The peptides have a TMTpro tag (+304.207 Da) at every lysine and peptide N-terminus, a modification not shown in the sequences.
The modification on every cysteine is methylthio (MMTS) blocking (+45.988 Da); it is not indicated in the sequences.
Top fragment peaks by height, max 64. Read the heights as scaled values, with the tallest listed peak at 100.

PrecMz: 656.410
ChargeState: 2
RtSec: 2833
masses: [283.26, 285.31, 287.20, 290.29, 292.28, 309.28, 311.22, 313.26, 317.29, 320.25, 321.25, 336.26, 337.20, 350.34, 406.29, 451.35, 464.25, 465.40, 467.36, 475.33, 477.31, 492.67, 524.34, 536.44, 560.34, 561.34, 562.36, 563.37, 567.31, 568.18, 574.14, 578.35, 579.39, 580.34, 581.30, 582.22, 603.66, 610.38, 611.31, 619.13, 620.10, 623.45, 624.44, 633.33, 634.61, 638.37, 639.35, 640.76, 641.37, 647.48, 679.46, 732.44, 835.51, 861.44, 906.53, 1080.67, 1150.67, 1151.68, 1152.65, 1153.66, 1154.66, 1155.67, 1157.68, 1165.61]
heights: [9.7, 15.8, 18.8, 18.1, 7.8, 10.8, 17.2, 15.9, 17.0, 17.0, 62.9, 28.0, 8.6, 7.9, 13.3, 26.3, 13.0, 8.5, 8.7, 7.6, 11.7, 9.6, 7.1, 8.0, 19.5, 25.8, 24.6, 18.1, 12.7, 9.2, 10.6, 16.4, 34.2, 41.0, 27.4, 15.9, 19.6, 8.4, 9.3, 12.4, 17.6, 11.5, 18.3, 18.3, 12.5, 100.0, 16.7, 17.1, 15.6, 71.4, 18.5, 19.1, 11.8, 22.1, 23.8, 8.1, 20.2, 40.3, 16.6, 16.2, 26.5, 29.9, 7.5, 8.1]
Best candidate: TAGVVEK [95%]
Molecular formula: C46[13C]14H104N10[15N]4O17
Calculated monoisotopic mass: 1310.8055 Da
Intensity explained: 22%
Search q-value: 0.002
Protein match: Surfeit locus protein 6 (SURF6, O75683)
Location: 311-317
Neutral mass: 1310.805 Da
Explained peaks:
p-H2O++ 647.48
y2+ 580.34
y1+ 451.35
y6+ 906.53
b6+ 861.44
b5+ 732.44
y3+ 679.46
b4+ 633.33
b1+ 406.29
y5+ 835.51
b2+ 477.31

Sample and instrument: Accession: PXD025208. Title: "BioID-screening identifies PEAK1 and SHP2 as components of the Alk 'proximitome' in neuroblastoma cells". The sample originates from Homo sapiens. Sample details: strain: neuroblastoma cell line expressing inducible ALK-BirA*; material: cells; extract: streptavidin pull-down of biotinylated proteins. Digestion: trypsin. Acquisition: CID on Orbitrap Fusion Lumos. Expect fragment mass errors of up to 0.5 m/z.